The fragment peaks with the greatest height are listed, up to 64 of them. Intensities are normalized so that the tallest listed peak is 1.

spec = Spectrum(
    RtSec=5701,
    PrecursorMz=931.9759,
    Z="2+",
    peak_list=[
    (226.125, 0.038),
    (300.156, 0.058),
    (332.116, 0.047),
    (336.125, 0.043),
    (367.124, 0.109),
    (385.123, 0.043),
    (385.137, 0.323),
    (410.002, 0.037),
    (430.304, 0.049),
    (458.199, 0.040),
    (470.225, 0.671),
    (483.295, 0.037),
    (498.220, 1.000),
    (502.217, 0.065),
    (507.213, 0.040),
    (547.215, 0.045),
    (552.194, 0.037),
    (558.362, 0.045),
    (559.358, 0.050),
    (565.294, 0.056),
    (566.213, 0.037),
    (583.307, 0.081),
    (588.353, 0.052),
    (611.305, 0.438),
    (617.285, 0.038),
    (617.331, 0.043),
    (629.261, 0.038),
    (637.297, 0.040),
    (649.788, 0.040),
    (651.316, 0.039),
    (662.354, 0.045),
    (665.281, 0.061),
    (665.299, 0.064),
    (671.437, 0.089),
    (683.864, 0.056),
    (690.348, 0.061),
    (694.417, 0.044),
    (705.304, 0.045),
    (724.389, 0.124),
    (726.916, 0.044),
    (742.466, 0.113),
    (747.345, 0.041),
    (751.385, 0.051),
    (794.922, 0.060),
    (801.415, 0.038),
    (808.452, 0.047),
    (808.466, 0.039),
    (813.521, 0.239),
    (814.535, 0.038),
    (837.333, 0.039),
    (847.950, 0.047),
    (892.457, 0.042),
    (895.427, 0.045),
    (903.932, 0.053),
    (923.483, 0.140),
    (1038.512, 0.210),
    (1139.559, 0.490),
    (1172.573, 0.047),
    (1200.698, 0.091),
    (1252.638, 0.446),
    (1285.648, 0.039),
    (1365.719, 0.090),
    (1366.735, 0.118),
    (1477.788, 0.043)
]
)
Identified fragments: {"y6+": 694.417, "y7+": 808.452, "y8+": 923.483, "y9+": 1038.512, "y10+": 1139.559, "y11+": 1252.638, "y12+": 1365.719, "b4+": 385.137, "b5+": 498.220, "b6+": 611.305, "b7+": 724.389, "b4-H2O+": 367.124, "a5+": 470.225, "a6+": 583.307}
Ranking:
#1 (pyro)-EASDIILTDDNFTSIVK | likely, 75%
Neutral mass: 1861.937 Da

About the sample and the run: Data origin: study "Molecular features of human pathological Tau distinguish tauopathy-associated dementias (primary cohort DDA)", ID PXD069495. The sample originates from Homo sapiens. Proteins were cut into peptides with trypsin. Instrument for these spectra: timsTOF Pro.